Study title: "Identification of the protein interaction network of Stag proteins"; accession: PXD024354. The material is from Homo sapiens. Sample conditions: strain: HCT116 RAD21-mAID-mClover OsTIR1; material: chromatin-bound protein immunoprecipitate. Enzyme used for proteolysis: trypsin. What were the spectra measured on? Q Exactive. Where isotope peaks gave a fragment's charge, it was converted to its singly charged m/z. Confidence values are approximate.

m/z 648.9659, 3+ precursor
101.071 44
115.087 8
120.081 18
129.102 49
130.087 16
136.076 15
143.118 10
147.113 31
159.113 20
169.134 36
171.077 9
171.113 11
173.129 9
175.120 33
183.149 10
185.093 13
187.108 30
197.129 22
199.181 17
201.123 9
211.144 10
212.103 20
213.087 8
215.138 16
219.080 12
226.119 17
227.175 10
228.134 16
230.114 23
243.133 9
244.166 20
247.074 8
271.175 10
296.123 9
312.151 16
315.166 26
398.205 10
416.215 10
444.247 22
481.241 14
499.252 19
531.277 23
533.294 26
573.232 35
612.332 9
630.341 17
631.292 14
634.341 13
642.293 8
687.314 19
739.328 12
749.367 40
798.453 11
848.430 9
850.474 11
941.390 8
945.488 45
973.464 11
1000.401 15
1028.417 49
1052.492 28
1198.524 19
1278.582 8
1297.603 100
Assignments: imm Q = 101.071, y1-H2O = 129.102, y1-NH3 = 130.087, y1 = 147.113, a2 = 183.149, b2 = 211.144, y5 = 533.294, b5 = 573.232, y6 = 634.341, y7 = 749.367, y8 = 848.430, y9 = 945.488, b9 = 1000.401
Candidate: IPC[Carbamidomethyl]DSPQSDPVDTPTSTK
Assignment confidence: 0.90
Modifications: carbamidomethylation on C3
Chemical formula: C80H129N21O33S
Monoisotopic mass: 1943.8782 Da
Mass error: -1.2 ppm
Bonds covered: 8 of 17
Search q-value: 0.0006
Protein's organism: Homo sapiens
Neutral mass: 1943.876 Da
Order taken from the database: I1-P2, C3-S5, P6-D9, P14-T17